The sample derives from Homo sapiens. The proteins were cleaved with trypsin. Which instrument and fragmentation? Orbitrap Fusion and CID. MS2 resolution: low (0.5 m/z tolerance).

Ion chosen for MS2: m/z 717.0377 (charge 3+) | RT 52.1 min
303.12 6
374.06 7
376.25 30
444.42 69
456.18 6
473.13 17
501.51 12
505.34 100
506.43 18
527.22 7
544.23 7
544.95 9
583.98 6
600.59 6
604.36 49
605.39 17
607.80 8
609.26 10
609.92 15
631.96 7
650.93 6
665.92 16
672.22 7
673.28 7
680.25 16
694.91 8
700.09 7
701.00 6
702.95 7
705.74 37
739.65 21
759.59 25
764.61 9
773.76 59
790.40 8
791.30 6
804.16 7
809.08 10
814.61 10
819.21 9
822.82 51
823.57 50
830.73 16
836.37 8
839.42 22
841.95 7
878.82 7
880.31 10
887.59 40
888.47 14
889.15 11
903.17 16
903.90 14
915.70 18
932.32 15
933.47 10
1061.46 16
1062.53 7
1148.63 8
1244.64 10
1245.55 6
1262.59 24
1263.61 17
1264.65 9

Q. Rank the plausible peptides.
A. NGMAVAQFLESNPWVEK(tmt) - 0.99

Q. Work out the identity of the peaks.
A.
  303.12 b3
  374.06 b4
  376.25 y1
  444.42 y5(2+)
  456.18 b5-NH3
  473.13 b5
  501.51 y6(2+)
  505.34 y2
  506.43 y2 isotope
  527.22 b6-NH3
  544.23 b6
  544.95 y7(2+)
  604.36 y3
  605.39 y3 isotope
  609.26 y8(2+)
  631.96 b12(2+)
  665.92 y9(2+)
  672.22 b7
  680.25 b13(2+)
  739.65 y10(2+)
  773.76 b14(2+)
  790.40 y4
  819.21 b8
  822.82 b15(2+)
  839.42 y12(2+)
  887.59 y5 or b16(2+)
  932.32 b9
  933.47 b9 isotope
  1061.46 b10
  1062.53 b10 isotope
  1148.63 b11
  1262.59 b12
  1263.61 b12 isotope

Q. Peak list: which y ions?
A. y1, y2, y3, y4, y5, y6, y7, y8, y9, y10 and y12.

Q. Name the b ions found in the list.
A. b3, b4, b5, b6, b7, b8, b9, b10, b11, b12, b13, b14 and b15.

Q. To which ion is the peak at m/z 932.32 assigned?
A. m/z 932.32 is identified as b9, representing the first 9 residues (NGMAVAQFL), charge 1+.

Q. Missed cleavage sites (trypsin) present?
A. None.